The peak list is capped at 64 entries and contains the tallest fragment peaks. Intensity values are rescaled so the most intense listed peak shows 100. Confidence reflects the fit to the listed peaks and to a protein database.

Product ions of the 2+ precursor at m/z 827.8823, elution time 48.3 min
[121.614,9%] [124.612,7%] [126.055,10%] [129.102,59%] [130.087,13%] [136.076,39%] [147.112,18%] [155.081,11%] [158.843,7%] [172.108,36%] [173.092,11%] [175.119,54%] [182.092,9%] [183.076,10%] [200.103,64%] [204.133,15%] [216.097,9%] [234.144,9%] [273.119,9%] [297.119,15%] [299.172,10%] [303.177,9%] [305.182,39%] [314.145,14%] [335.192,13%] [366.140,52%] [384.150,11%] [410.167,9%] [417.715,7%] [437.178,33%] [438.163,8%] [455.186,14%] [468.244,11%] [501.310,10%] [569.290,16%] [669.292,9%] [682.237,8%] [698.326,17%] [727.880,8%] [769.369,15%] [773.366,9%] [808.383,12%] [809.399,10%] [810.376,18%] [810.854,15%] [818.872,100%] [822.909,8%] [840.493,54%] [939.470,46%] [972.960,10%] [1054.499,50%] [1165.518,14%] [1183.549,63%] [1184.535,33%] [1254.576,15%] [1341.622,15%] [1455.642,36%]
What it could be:
1. QANSAEDLGAETYTGK - confident
Modifications: none
Chemical formula: C68H107N19O29
Calculated monoisotopic mass: 1653.7482 Da
Mass error: +1.1 ppm
Matched intensity: 63%
Bonds covered: 13 of 15
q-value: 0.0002
Order taken from the database: Q1-A2, L8-G9
Labelled peaks: 147.112 y1+; 204.133 y2+; 305.182 y3+; 468.244 y4+; 569.290 y5+; 698.326 y6+; 769.369 y7+; 939.470 y9+; 1054.499 y10+; 1183.549 y11+; 1254.576 y12+; 1341.622 y13+; 1455.642 y14+; 200.103 b2+; 314.145 b3+; 129.102 y1-H2O+; 130.087 y1-NH3+; 808.383 y8-H2O+; 1165.518 y11-H2O+; 182.092 b2-H2O+; 183.076 b2-NH3+; 297.119 b3-NH3+; 384.150 b4-NH3+; 455.186 b5-NH3+; 172.108 a2+; 818.872 precursor-H2O++; 273.119 internal ANS; 136.076 imm. Y

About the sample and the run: Peptides were generated by digestion with trypsin.